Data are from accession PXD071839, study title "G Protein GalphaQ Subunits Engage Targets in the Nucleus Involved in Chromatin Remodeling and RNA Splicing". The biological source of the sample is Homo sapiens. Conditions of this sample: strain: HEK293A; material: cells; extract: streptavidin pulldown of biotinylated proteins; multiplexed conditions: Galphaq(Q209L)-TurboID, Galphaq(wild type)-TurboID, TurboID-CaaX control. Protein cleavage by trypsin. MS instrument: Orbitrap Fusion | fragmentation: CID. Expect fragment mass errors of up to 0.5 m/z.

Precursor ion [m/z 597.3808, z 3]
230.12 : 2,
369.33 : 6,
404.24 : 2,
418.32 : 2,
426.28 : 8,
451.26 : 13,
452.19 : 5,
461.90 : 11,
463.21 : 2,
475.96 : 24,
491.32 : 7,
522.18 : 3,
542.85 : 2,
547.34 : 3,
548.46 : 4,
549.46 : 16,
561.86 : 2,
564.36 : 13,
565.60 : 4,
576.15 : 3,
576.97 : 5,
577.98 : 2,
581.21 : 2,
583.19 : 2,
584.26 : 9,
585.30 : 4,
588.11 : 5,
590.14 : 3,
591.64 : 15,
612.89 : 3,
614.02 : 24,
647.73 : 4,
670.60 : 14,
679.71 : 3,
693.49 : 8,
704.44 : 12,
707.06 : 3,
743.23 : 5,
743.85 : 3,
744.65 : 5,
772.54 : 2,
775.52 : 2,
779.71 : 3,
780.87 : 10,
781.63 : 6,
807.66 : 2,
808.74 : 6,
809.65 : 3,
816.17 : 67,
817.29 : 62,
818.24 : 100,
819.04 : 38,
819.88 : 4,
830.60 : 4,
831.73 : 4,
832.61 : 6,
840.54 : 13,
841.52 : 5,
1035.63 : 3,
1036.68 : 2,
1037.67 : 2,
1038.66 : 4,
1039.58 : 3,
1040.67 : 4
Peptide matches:
* [TMTpro]-K[TMTpro]NVFELK[TMTpro] (0.99)
Chemical formula: C65[13C]21H143N13[15N]6O20 | Intensity explained: 26% | Bonds covered: 5 of 6 | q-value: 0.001 | Protein: Rho GTPase-activating protein 12 (ARHGAP12, Q8IWW6) | Protein positions: 540-546 | Taxon: Homo sapiens | Precursor neutral mass: 1789.121 Da | Order taken from the database: K1-N2
Annotation: 426.28 = b2²⁺ | 451.26 = y1 | 452.19 = y1 isotope | 475.96 = b3²⁺ | 549.46 = b4²⁺ | 564.36 = y2 | 591.64 = parent-H2O³⁺ | 614.02 = b5²⁺ | 670.60 = b6²⁺ | 693.49 = y3 | 840.54 = y4 | 841.52 = y4 isotope